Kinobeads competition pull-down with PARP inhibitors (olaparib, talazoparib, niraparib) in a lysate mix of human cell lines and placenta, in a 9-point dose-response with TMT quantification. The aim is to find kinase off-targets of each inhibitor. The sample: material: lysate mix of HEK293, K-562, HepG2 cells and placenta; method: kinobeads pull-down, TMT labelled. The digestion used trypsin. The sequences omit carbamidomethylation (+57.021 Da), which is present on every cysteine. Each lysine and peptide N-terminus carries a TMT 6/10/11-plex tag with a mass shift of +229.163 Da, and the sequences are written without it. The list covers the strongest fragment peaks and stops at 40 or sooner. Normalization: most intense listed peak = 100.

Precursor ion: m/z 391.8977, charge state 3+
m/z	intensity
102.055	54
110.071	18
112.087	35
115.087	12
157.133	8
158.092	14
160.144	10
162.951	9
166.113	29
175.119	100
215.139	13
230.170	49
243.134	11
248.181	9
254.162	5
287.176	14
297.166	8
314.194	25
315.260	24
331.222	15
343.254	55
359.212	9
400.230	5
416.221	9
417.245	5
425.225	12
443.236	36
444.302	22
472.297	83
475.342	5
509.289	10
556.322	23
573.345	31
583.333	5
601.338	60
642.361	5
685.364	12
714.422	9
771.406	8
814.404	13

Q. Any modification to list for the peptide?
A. Nope.

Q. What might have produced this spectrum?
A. LEELERR
Assignment confidence: 85%

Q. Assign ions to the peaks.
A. {"imm. E": 102.055, "imm. R-NH3": 112.087, "y(1)-NH3+": 158.092, "y(2)++": 166.113, "y(1)+": 175.119, "internal EL-CO": 215.139, "whole tag": 230.170, "internal EL": 243.134, "y(4)++": 287.176, "y(2)-NH3+": 314.194, "a(1)+": 315.260, "y(2)+": 331.222, "b(1)+": 343.254, "y(6)++": 416.221, "y(3)-NH3+": 443.236, "a(2)+": 444.302, "b(2)+": 472.297, "y(4)-NH3+": 556.322, "y(4)+": 573.345, "b(3)-H2O+": 583.333, "b(3)+": 601.338, "y(5)-NH3+": 685.364, "b(4)+": 714.422, "y(6)-NH3+": 814.404}

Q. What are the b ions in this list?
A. b1, b2, b3 and b4.

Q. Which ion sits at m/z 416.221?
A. What appears at m/z 416.221 is y(6)++, namely the last 6 residues (EELERR), charge 2+.

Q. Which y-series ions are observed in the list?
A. y1, y2, y4 and y6.